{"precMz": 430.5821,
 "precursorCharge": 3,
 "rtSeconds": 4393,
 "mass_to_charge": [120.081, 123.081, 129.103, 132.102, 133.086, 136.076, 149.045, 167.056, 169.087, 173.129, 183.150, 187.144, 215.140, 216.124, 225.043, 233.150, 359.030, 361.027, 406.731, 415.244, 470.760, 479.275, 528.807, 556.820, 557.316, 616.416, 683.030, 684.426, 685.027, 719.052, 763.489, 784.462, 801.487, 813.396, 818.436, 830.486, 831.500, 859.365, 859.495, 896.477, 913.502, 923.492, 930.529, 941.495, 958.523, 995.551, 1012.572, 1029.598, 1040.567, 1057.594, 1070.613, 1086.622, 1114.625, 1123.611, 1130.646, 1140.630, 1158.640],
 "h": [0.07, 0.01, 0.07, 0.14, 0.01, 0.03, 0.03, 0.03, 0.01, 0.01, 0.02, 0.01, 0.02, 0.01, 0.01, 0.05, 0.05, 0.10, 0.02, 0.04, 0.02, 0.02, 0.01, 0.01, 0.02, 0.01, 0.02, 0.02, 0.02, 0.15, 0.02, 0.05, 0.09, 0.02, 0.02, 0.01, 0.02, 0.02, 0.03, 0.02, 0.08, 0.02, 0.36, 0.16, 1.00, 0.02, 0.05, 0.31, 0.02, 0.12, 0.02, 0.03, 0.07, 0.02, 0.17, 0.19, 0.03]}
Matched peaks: 958.523 is b8; 930.529 is a8; 1029.598 is a9; 1140.630 is b10-H2O; 1130.646 is a10; 941.495 is b8-NH3; 132.102 is y1; 1057.594 is b9; 120.081 is F immonium; 233.150 is y2; 415.244 is b7^2; 1158.640 is b10; 470.760 is b8-H2O^2; 1040.567 is b9-NH3; 406.731 is b7-NH3^2; 215.140 is y2-H2O
First choice: KPRRGSFEVTL
Probability: 0.90
Modifications: none | Calculated mass: 1288.7252 Da | Matched intensity: 68% | Bond coverage: 4 of 10 | Protein: Selenoprotein H (SELENOH, Q8IZQ5) | Residues: 73-83 | Taxon: Homo sapiens | Order taken from the database: K1-F7

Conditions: The specimen is from Homo sapiens. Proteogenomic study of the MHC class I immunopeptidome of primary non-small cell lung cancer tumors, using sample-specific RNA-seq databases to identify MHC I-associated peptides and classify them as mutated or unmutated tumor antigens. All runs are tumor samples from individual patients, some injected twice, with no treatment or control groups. The peptides were not produced by a protease digestion step. Which instrument? orbitrap.